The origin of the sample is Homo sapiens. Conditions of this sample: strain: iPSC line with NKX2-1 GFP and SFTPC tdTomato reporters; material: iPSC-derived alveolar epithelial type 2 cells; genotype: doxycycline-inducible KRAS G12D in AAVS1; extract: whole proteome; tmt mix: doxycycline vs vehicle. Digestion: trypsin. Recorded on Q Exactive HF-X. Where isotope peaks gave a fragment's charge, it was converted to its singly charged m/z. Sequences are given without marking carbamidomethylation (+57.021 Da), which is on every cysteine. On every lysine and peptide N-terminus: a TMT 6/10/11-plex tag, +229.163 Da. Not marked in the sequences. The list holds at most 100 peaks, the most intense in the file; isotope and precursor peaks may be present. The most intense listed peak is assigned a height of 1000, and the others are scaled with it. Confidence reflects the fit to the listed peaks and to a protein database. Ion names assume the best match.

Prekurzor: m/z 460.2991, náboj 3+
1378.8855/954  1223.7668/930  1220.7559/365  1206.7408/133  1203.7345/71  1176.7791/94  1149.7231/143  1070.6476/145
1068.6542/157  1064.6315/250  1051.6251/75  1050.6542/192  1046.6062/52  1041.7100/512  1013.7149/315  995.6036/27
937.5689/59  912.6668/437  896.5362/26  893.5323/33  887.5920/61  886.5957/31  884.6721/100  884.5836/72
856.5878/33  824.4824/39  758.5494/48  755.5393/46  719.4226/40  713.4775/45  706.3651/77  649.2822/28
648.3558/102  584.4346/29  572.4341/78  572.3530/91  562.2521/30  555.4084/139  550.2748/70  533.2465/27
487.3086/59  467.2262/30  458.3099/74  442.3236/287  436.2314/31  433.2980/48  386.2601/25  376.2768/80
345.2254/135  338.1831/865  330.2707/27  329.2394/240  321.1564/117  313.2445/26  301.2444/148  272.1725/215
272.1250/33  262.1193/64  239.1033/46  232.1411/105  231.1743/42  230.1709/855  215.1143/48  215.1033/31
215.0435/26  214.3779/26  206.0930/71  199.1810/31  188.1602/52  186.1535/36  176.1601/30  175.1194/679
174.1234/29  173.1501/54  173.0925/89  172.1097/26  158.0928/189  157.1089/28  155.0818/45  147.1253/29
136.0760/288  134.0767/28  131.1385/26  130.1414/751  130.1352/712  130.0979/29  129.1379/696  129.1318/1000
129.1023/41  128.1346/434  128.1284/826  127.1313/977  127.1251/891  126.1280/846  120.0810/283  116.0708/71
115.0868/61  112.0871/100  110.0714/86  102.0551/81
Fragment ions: 175.1194 = y_1 +R, 338.1831 = y_2 +Y, 467.2262 = y_3 +E, 824.4824 = y_4 +K, 937.5689 = y_5 +L, 1050.6542 = y_6 +L, 329.2394 = b_1 +V, 442.3236 = b_2 +L, 555.4084 = b_3 +L, 912.6668 = b_4 +K, 1041.7100 = b_5 +E, 157.1089 = y_1-H2O, 158.0928 = y_1-NH3, 321.1564 = y_2-NH3, 301.2444 = a_1, 884.6721 = a_4, 1013.7149 = a_5, 1378.8855 = p, 584.4346 = internal-LLK, 713.4775 = internal-LLKE, 102.0551 = immonium E, 112.0871 = immonium R-NH3, 136.0760 = immonium Y, 230.1709 = tag ion, 126.1280 = tag reporter, 127.1251 = tag reporter, 127.1313 = tag reporter, 128.1284 = tag reporter, 128.1346 = tag reporter, 129.1318 = tag reporter, 129.1379 = tag reporter, 130.1352 = tag reporter, 130.1414 = tag reporter, 131.1385 = tag reporter, 231.1743 = tag ion isotope
Peptide: VLLKEYR
Probability correct: 0.99
PTMs: only the fixed ones | Calculated mass: 1377.8750 Da | Error: +0.4 ppm | Intensity explained: 72% | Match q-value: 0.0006 | Source protein: Phosphatidylinositol transfer protein alpha isoform (PITPNA, Q00169) | Residues: 2-8 | Precursor neutral mass: 1377.875 Da | Order not shown by the fragments: none